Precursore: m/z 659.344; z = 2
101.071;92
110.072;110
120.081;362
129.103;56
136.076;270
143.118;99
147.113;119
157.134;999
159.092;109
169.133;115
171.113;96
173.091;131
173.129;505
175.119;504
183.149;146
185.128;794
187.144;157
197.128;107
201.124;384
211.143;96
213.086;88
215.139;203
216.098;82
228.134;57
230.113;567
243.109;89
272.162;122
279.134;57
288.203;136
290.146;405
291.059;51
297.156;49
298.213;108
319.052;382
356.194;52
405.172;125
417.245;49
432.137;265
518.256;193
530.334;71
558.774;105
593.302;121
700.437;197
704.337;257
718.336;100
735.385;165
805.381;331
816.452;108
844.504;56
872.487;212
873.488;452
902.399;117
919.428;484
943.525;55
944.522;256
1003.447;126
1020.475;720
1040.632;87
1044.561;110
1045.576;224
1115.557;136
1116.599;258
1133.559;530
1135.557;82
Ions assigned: y1 at 175.119 | y2 at 290.146 | y3 at 405.172 | y4 at 518.256 | y5 at 704.337 | y6 at 805.381 | y7 at 919.428 | y8 at 1020.475 | y9 at 1133.559 | b2 at 185.128 | b3 at 298.213 | y7-NH3 at 902.399 | y8-NH3 at 1003.447 | y9-H2O at 1115.557 | y9-NH3++ at 558.774 | a2 at 157.134 | int LT-CO at 187.144 | int LT-H2O at 197.128 | int LT at 215.139 | int TN at 216.098 | W immonium at 159.092
Peptide matches:
1) AILTNTWLDDR, 99%
PTMs: none; Chemical formula: C58H92N16O19; Calculated monoisotopic mass: 1316.6725 Da; Bonds covered: 9 of 10; Source protein: Bifunctional epoxide hydrolase 2 (EPHX2, P34913); Species: Homo sapiens; Order not fixed by the main ion series: A1-I2

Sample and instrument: Biological source: Homo sapiens. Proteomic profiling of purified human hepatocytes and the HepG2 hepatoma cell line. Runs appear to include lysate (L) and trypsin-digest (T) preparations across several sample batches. Which fragmentation method? HCD.